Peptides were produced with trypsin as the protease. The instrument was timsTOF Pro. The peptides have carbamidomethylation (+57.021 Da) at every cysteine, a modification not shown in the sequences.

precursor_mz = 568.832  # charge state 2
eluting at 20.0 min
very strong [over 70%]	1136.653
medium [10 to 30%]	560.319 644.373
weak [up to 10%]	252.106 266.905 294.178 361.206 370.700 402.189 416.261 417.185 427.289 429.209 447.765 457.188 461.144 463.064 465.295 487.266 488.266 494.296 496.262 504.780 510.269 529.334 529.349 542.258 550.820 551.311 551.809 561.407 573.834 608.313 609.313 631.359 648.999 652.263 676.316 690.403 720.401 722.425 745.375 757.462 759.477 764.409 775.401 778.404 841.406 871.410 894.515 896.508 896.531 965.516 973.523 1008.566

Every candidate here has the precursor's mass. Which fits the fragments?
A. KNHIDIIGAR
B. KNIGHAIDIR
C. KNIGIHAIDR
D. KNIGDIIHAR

A
Looking at matched b and y ions, we get 10 for A, 5 for B, 4 for C and 4 for D.

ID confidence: 0.99
Fragment ions: 416.26 -> y4; 529.35 -> y5; 644.37 -> y6; 757.46 -> y7; 894.52 -> y8; 447.77 -> y8(2+); 1008.57 -> y9; 504.78 -> y9(2+); 608.31 -> b5; 361.21 -> b6(2+); 496.26 -> y9-NH3(2+); 560.32 -> prec-NH3(2+); 1136.65 -> prec